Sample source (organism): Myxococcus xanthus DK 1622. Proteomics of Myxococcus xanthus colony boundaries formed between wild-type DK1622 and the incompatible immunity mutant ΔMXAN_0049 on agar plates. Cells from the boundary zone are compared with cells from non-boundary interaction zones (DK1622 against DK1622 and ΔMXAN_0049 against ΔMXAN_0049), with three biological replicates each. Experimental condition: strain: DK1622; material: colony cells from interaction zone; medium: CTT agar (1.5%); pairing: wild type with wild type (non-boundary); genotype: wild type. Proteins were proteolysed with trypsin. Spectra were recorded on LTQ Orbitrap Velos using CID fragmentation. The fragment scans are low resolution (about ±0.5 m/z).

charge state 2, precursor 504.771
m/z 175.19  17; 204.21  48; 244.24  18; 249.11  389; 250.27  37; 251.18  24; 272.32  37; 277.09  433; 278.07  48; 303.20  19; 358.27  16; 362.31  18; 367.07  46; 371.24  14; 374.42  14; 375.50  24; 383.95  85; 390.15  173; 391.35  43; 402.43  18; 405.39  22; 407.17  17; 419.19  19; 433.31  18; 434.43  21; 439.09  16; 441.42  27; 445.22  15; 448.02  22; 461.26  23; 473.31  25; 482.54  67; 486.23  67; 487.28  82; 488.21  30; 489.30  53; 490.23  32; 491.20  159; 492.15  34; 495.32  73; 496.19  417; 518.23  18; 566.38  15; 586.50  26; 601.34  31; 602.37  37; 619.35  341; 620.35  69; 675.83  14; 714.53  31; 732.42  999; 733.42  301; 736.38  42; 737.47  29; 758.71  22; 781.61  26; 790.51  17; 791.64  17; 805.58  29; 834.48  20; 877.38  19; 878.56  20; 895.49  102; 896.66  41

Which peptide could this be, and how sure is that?
IYIQTGEGK
Confidence: secure
Other contenders: -

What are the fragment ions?
204.21 → y2
249.11 → a2
277.09 → b2
390.15 → y4 or b3
473.31 → y5-18
491.20 → y5
492.15 → y5 iso1
496.19 → prec-18(2+)
619.35 → y6
620.35 → y6 iso1
732.42 → y7
733.42 → y7 iso1
895.49 → y8
896.66 → y8 iso1

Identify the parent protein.
Matrix-associated zinc metalloprotease FibA (fibA, Q1CZD2), residues 669 to 677.